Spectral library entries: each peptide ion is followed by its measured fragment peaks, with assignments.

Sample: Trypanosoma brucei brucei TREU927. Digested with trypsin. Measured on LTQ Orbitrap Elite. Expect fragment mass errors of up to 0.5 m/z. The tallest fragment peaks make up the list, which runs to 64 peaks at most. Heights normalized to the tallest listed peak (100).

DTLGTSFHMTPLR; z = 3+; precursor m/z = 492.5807
144.0 2
189.1 8 a2
199.0 2
217.0 14 b2
250.1 1
251.1 2
278.1 1
284.1 8
312.1 20 b3-H2O
313.2 1
330.3 3 b3
377.8 4 y6 2+
385.3 1
387.3 2 b4
414.8 2
420.5 10
421.3 2
445.8 2
447.1 1
448.6 1
451.4 3 y7 2+
454.1 1
454.7 2
457.5 2
458.6 2
462.1 2
464.2 4
465.5 4
466.2 2
468.7 1
469.9 1
471.4 9
472.4 2
473.3 3
474.3 6
475.3 6
476.5 5
477.4 4
478.6 2
479.7 2
480.7 42
482.5 4
483.1 12
484.1 2
484.8 2
486.2 2
524.8 3
537.4 1
545.3 11 y9 2+
546.2 1
556.9 3
562.8 22
564.8 12 y10-H2O 2+
573.9 99 y10 2+
575.0 3
600.2 1
611.5 2
617.5 3 y5
618.4 1 y5 13C
620.7 3
621.5 14 y11-H2O 2+
630.4 100 y11 2+
631.3 2
655.4 1
Estimated probability: 99%

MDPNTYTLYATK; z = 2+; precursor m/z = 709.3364
247.0 1
313.1 1
319.2 2 y3
482.3 2 y4
559.4 1
577.5 22 y5-H2O or y10-H2O 2+
578.4 2
586.4 100 y10 2+
594.6 3
595.4 2
643.8 3 y11 2+
663.2 1
691.3 2
692.1 1
694.5 1
696.5 4 y6
700.1 2
722.2 2
825.5 1
859.5 4 y7
936.5 1
960.6 4 y8
1074.6 2 y9
1075.5 1 y9 13C
1099.5 1 b9
1171.7 7 y10
1172.7 5 y10 13C
1188.6 1
Estimated probability: 99%

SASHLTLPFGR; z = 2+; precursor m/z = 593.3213
175.1 2 y1
225.1 8
251.1 7
337.2 4
338.1 6
355.2 6 a4
365.2 12 b4-H2O
372.4 3
383.2 13 b4
416.2 2
417.3 2
423.2 2
450.2 2
460.3 3
461.7 8
462.4 3
468.2 14 a5
469.3 2
470.9 45 y8 2+
476.3 65 y4
477.3 14 y4 13C
478.3 9
496.3 49 b5
497.3 8 b5 13C
505.4 12 y9-H2O 2+
514.4 36 y9 2+
529.3 2
534.4 3
549.8 8
551.5 4
552.5 3
553.4 2
557.5 3
558.3 2
561.4 6
562.6 8
563.4 4
564.5 2
565.5 2
567.0 5
569.2 4
570.1 3
571.2 10
572.2 7
574.5 4
575.4 12
576.3 3
578.1 7
579.2 8
580.5 3
584.1 49 precursor-H2O 2+
584.8 26
674.5 3
682.4 2 a7
690.4 100 y6
691.4 33 y6 13C
692.4 18
693.4 6
710.4 16 b7
711.4 5 b7 13C
752.6 3
785.6 3 y7-H2O
803.5 49 y7
804.5 16 y7 13C
Estimated probability: 99%

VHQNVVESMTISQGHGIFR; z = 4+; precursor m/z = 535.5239
236.6 19
272.1 88
289.9 12 b5 2+
335.2 35
339.4 14
364.3 15
372.4 13
373.3 39
392.3 14
393.4 9
404.7 12
438.3 10
451.2 30 y8 2+ or a4
462.1 8
465.4 12
472.2 25
480.4 8
490.2 10
498.8 9
504.1 12
507.1 9
508.0 33 y9 2+
512.9 10 b9 2+
515.3 24
516.1 17
517.2 10
518.2 24
520.3 9
521.4 33 y14 3+
523.2 24
525.9 37
526.8 55
544.3 14
558.4 63 y10 2+
559.4 15
570.4 8
578.3 26 b5
579.5 13
592.7 15
597.7 15
602.0 12
611.0 11
616.3 8
623.8 10 y11 2+
624.5 10
640.4 18
645.3 9
658.3 12
659.0 12
667.5 35 y12 2+
679.8 9
684.9 21
697.6 62
723.2 34
732.0 35 y13 2+
733.2 9
781.7 12 y14 2+
790.0 29
790.9 10
798.6 100
799.3 19
800.0 13
834.2 15
854.5 9
Estimated probability: 99%